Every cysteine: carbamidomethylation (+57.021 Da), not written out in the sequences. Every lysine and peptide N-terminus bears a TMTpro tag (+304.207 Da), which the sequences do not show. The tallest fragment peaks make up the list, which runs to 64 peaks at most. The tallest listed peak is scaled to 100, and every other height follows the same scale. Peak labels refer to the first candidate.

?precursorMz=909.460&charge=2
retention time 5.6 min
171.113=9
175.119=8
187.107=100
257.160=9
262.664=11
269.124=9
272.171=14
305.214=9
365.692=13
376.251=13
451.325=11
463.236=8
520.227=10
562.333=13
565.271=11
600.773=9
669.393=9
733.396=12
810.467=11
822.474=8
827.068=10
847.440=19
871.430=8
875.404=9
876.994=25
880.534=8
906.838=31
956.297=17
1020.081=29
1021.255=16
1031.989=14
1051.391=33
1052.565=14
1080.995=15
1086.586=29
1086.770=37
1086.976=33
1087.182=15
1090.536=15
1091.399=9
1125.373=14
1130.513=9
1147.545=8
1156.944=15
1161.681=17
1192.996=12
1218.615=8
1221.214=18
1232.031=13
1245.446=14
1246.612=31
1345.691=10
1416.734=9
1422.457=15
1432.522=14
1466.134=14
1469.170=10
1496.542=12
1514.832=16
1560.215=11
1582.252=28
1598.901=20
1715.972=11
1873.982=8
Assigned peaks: {"187.107": "y2", "376.251": "b1", "562.333": "b2", "733.396": "b4", "847.440": "b5", "1090.536": "b7", "1147.545": "b8", "1246.612": "b9", "1345.691": "b10", "1416.734": "b11", "1130.513": "b8-NH3", "1218.615": "a9", "305.214": "whole tag"}
Sequence: AWGNNQDGVVASQPA
Conf.: very high
Modified residues: only the fixed ones
Molecular formula: C72[13C]7H121N21[15N]2O26
Theoretical neutral mass: 1816.9029 Da
Explained intensity: 25%
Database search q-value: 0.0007
Protein match: Synaptosomal-associated protein 25 (SNAP25, P60880)
Residues: 104-118
Neutral mass: 1816.905 Da
Cleavage: one end was not made by the enzyme

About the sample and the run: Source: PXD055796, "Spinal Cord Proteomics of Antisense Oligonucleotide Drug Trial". Sample species: Homo sapiens. Sample conditions: run type: fraction series; material: spinal cord tissue; extract: high-pH reversed-phase peptide fraction; fraction: 62. Peptides were generated by digestion with trypsin. MS2 spectra: HCD, acquired on Orbitrap Astral.